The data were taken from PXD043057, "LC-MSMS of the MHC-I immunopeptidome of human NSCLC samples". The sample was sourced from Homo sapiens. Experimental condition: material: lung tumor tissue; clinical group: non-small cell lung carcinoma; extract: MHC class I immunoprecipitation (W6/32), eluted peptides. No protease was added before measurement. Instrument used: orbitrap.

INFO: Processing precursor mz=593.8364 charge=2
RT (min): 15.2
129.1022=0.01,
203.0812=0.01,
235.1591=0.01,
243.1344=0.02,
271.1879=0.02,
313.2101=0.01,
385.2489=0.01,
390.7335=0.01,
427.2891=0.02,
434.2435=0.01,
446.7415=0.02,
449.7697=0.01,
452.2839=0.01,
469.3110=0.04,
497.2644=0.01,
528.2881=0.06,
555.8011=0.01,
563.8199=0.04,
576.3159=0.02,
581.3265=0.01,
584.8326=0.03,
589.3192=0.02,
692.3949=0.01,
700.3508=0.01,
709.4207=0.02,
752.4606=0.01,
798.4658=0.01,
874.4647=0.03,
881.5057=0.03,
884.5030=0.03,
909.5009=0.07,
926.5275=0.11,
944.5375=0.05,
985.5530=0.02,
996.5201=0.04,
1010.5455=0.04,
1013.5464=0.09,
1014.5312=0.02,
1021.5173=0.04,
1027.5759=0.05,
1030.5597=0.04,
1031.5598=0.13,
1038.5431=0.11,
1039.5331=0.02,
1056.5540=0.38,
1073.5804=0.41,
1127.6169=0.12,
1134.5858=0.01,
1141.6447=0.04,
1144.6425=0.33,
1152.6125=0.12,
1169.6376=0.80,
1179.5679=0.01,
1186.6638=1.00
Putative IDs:
* RRREKAEEL (90%)
Modifications: none | Formula: C48H87N19O16 | Calculated monoisotopic mass: 1185.6578 Da | Precursor error: +0.4 ppm | Bonds covered: 6 of 8 | Protein's organism: Homo sapiens | Measured neutral mass: 1185.658 Da | Stretches of unproven order: K5-E7
Identified fragments: 589.3192 is y(5); 874.4647 is y(7); 1030.5597 is y(8); 313.2101 is b(2); 469.3110 is b(3); 926.5275 is b(7); 528.2881 is b(8)(2+); 243.1344 is y(2)-18; 700.3508 is y(6)-18; 1013.5464 is y(8)-17; 452.2839 is b(3)-17; 581.3265 is b(4)-17; 709.4207 is b(5)-17; 390.7335 is b(6)-17(2+); 909.5009 is b(7)-17; 1038.5431 is b(8)-17; 584.8326 is parent-18(2+); 1186.6638 is parent